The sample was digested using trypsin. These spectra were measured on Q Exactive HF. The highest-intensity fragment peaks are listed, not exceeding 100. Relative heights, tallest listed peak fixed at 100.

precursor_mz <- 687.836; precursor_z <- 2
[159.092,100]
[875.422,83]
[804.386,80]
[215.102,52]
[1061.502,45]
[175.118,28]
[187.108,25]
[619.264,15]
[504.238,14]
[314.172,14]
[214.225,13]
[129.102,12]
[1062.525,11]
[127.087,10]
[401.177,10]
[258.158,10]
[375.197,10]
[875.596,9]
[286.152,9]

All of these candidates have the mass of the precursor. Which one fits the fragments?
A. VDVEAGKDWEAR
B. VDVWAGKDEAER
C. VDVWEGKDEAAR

B

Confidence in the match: high, 99%
Ion assignments:
m/z 175.118: y1
m/z 375.197: y3
m/z 504.238: y4
m/z 619.264: y5
m/z 804.386: y7
m/z 875.422: y8
m/z 1061.502: y9
m/z 215.102: b2
m/z 314.172: b3
m/z 286.152: y2-H2O
m/z 187.108: a2
m/z 401.177: int. DVW
m/z 159.092: W immonium